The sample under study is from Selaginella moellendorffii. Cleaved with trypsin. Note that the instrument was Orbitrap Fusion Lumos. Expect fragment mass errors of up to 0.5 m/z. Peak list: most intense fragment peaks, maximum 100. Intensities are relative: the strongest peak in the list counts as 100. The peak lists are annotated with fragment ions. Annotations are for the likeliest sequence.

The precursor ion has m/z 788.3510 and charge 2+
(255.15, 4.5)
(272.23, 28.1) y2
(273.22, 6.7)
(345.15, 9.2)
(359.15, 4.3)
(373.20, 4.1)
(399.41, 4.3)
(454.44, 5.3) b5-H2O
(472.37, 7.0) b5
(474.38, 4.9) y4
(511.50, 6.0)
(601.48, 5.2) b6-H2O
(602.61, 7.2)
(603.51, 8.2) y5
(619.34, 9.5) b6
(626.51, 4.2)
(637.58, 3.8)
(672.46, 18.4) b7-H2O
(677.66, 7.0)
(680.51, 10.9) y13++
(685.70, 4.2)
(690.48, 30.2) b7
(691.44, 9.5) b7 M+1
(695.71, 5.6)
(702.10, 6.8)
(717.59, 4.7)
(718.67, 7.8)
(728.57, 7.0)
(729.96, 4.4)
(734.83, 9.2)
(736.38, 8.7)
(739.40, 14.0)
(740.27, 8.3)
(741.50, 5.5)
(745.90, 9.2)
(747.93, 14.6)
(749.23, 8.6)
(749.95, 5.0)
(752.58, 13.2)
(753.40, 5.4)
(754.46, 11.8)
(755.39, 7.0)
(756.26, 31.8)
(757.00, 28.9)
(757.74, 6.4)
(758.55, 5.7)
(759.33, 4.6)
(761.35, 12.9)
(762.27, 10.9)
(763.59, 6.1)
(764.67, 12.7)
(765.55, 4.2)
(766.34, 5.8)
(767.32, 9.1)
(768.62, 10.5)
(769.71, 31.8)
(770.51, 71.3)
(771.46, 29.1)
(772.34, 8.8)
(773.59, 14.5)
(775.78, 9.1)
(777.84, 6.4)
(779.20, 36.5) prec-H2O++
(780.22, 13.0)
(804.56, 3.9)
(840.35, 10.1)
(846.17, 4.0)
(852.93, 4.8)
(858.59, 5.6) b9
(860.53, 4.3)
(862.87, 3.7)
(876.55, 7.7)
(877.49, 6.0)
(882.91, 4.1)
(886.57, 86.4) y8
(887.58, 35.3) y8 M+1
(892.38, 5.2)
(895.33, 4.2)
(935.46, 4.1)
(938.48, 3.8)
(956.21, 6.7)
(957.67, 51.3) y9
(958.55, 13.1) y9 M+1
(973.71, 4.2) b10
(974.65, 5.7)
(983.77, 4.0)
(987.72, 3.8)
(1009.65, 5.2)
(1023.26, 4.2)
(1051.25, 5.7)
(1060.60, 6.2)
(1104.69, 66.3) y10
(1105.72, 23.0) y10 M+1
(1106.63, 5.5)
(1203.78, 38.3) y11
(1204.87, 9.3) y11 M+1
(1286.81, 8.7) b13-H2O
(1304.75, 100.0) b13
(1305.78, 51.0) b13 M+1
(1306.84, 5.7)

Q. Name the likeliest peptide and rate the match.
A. TDGVVM[Oxidation]APADESDPR
Estimated confidence: 0.99

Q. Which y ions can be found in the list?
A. y2, y4, y5, y8, y9, y10, y11 and y13.